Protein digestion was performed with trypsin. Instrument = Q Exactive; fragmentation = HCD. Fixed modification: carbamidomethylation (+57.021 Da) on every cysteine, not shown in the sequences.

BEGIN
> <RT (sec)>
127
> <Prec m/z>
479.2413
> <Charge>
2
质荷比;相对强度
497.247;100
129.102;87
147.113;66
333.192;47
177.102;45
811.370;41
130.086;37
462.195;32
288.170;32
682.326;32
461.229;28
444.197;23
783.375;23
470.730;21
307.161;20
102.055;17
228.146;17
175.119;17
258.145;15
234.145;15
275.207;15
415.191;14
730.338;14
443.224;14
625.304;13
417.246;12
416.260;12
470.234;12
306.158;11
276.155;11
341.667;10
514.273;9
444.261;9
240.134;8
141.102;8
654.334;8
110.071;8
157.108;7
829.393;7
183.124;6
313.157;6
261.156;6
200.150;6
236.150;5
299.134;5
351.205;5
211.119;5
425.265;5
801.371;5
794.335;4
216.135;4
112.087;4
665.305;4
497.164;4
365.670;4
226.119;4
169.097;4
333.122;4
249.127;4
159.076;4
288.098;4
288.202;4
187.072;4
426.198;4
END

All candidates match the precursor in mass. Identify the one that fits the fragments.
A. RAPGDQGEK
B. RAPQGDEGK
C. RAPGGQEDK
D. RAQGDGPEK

Answer: A, RAPGDQGEK. The b and y ions that match come to 14 for A, 8 for B, 6 for C and 9 for D.

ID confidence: almost certain
Peak identities: 147.113 y1, 276.155 y2, 461.229 y4, 730.338 y7, 365.670 y7(2+), 801.371 y8, 228.146 b2, 497.247 b5, 249.127 b5(2+), 625.304 b6, 313.157 b6(2+), 682.326 b7, 341.667 b7(2+), 811.370 b8, 129.102 y1-18, 130.086 y1-17, 258.145 y2-18, 443.224 y4-18, 211.119 b2-17, 665.305 b7-17, 794.335 b8-17, 200.150 a2, 654.334 a7, 783.375 a8, 470.234 prec-18(2+), 470.730 prec-17(2+), 141.102 internal AP-28, 159.076 internal GE-28, 169.097 internal AP, 187.072 internal GE, 226.119 internal APG, 102.055 E immonium, 112.087 R-17 immonium